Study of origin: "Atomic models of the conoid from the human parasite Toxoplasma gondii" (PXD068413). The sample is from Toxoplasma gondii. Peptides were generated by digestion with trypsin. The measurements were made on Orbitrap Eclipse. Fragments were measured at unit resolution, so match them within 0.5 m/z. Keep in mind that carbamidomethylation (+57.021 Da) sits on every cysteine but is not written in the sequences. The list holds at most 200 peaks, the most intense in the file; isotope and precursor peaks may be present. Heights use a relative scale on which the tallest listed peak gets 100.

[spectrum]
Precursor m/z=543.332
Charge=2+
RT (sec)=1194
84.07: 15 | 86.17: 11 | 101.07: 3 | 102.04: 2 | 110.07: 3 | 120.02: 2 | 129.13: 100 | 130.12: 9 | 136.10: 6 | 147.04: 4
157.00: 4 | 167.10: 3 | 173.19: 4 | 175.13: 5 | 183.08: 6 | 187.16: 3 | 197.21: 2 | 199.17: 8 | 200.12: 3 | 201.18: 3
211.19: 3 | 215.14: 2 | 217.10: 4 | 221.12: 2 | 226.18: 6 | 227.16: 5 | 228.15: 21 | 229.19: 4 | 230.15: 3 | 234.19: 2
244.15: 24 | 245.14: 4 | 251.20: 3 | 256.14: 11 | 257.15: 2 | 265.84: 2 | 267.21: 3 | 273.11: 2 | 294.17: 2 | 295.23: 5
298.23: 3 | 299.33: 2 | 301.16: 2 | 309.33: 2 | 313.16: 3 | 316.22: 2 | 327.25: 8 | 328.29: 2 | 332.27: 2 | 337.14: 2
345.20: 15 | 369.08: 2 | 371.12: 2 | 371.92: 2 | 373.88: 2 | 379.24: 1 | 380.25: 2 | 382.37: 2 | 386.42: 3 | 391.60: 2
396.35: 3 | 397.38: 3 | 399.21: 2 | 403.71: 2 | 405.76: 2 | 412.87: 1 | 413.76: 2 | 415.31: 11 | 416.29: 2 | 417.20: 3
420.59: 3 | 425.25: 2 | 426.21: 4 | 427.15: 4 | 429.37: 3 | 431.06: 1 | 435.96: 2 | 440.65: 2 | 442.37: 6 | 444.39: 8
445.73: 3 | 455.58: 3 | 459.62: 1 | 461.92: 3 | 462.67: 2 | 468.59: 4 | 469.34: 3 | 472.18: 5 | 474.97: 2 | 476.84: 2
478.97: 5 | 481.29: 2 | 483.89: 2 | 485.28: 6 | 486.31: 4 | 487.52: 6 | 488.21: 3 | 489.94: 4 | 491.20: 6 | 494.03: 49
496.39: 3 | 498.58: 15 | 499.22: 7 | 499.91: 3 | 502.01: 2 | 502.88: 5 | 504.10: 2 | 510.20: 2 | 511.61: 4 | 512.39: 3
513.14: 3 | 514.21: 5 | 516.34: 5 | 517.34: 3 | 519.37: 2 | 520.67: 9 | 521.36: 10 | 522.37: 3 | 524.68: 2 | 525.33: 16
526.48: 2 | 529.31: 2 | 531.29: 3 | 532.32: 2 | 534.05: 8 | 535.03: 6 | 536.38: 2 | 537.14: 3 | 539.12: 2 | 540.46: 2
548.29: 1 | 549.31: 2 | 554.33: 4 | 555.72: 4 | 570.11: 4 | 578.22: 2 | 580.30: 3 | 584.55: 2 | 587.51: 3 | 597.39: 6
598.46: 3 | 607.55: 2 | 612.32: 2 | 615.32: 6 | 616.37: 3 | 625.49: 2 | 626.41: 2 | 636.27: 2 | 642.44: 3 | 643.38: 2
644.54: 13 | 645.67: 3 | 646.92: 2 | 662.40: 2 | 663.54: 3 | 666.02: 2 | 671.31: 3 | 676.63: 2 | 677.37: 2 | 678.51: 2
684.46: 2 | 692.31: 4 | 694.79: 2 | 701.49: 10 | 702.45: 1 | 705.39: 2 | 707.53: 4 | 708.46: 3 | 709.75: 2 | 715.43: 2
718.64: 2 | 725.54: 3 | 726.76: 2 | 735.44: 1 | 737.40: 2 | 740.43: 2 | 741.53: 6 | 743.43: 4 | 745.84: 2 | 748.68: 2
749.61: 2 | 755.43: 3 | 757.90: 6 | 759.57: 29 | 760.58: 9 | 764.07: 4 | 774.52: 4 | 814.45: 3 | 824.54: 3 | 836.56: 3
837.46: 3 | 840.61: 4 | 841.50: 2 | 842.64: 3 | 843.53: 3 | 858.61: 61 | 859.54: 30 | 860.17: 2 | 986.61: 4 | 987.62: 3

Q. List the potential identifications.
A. {"VKVDTVVTPK": 0.99}

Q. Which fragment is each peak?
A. 129.13: y1-H2O, 211.19: b2-NH3, 228.15: b2, 244.15: y2, 309.33: b3-H2O, 345.20: y3, 442.37: b4, 444.39: y4, 494.03: y9++, 525.33: b5-H2O or y5-H2O, 642.44: b6, 643.38: b6 13C, 644.54: y6, 645.67: y6 13C, 759.57: y7, 760.58: y7 13C, 824.54: b8-H2O, 842.64: b8, 858.61: y8, 859.54: y8 13C, 986.61: y9, 987.62: y9 13C

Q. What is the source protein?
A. Heat shock protein 40, putative (TGME49_265310, A0A125YIC6), residues 278 to 287.

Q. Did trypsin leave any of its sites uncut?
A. The number of missed sites is 1: after K2.

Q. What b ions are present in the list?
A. b2, b4, b6 and b8.

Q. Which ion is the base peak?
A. The peak at m/z 129.13 is y1-H2O: the last residue (K), charge 1+ after loss of water.